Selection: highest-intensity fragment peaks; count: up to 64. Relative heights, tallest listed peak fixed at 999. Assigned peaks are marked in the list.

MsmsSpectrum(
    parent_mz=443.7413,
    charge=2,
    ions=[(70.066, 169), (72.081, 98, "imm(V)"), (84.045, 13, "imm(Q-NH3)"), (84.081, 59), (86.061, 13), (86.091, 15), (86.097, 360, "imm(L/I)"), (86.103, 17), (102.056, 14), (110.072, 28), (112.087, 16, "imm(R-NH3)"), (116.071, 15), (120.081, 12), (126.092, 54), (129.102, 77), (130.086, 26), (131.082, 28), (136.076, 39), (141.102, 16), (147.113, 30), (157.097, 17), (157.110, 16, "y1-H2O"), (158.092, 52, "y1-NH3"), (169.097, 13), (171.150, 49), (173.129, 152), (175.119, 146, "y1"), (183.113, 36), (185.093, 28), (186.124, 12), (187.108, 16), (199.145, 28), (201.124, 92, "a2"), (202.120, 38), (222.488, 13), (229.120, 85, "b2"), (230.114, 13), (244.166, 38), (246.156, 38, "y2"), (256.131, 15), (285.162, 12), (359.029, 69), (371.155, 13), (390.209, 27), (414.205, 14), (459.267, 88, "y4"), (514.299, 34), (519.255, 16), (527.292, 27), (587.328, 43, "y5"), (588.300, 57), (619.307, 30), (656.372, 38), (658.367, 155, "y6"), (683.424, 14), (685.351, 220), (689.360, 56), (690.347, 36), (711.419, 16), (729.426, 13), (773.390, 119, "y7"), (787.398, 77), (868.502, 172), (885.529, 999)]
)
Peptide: IDAQNVAR (prob. 0.99)
Calculated monoisotopic mass: 885.4668 Da | Explained intensity: 30% | Backbone bonds with an ion: 6 of 7 | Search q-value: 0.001 | Source protein: GMP synthase [glutamine-hydrolyzing] (BJF96_g199, A0A2J8D3U7) | Position in protein: 102-109 | Taxon: Verticillium dahliae | Order taken from the database: N5-V6

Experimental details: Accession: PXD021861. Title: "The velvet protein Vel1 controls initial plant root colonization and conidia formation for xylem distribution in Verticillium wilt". Species: Verticillium dahliae JR2. The study characterises the four velvet proteins of the plant-pathogenic fungus Verticillium dahliae (Vel1, Vel2, Vel3, Vos1) in development, secondary metabolism and tomato infection. For the proteomics part, GFP-tagged velvet proteins were affinity-purified from vegetative mycelium with GFP-Trap beads and compared with free GFP and wild-type controls to find interaction partners. Conditions of this sample: strain: JR2; material: mycelium; medium: potato dextrose medium; time: 72 h growth; extract: GFP-Trap affinity pull-down. The protease here was trypsin. Recorded on Q Exactive HF. These are deconvoluted peaks, so an ion of higher charge, the precursor included, can appear at its 1+ m/z.